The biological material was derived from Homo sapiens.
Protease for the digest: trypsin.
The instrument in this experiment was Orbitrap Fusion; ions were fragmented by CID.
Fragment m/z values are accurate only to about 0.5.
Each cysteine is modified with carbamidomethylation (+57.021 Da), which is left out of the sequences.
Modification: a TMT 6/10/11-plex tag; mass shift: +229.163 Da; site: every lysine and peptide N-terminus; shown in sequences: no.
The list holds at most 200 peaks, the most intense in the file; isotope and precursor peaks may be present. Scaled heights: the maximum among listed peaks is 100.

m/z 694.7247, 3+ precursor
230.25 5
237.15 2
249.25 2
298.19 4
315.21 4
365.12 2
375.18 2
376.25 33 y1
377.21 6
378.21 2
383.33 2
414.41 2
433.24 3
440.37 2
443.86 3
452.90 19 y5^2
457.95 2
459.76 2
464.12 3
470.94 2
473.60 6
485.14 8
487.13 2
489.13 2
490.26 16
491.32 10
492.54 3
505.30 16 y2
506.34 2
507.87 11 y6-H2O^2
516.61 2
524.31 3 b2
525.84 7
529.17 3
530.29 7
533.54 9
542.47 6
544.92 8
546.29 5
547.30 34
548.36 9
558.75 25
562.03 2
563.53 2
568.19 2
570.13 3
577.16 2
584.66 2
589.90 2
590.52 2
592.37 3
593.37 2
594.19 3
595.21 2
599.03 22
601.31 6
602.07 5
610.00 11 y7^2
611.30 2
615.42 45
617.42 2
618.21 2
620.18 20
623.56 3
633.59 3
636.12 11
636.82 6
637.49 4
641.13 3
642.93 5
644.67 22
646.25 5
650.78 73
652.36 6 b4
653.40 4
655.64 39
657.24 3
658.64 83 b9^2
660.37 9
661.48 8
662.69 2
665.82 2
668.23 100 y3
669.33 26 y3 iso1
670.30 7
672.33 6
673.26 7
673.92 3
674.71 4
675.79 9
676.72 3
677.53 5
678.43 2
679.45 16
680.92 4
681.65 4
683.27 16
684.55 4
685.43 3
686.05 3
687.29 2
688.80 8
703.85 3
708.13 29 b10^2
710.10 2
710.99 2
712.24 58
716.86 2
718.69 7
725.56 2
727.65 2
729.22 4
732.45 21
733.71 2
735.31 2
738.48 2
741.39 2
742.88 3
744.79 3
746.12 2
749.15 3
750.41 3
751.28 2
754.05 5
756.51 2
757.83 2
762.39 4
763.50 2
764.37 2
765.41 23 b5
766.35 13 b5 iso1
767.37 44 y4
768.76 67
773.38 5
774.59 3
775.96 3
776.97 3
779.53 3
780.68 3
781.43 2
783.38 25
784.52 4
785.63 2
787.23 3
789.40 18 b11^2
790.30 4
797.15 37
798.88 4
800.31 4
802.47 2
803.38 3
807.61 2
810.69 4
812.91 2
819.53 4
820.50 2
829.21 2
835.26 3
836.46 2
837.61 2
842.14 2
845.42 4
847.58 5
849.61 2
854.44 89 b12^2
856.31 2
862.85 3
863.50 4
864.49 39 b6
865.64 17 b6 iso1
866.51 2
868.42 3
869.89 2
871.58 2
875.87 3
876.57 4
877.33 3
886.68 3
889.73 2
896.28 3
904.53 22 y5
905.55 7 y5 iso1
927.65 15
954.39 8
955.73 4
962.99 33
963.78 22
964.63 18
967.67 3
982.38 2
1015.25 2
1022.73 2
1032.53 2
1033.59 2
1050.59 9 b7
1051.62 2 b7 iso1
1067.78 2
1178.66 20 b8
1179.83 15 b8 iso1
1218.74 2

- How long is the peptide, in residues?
  Its length is 13 residues.

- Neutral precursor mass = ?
  Using (m/z − 1.00728) × 3, the mass is 2081.152 Da.

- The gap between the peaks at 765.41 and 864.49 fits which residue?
  Gap: 99.08 | Match: valine (V) | Residue mass: 99.07

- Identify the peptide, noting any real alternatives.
  FFAGIVWQHVYEK (confidence 99%)

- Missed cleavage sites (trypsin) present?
  Zero missed sites.

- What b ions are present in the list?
  b2, b4, b5, b6, b7, b8, b9, b10, b11 and b12.

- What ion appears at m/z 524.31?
  m/z 524.31 is assigned as b2, that is, the first 2 residues (FF), charge 1+.

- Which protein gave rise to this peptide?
  RAC-alpha serine/threonine-protein kinase (AKT1, P31749), residues 407 to 419.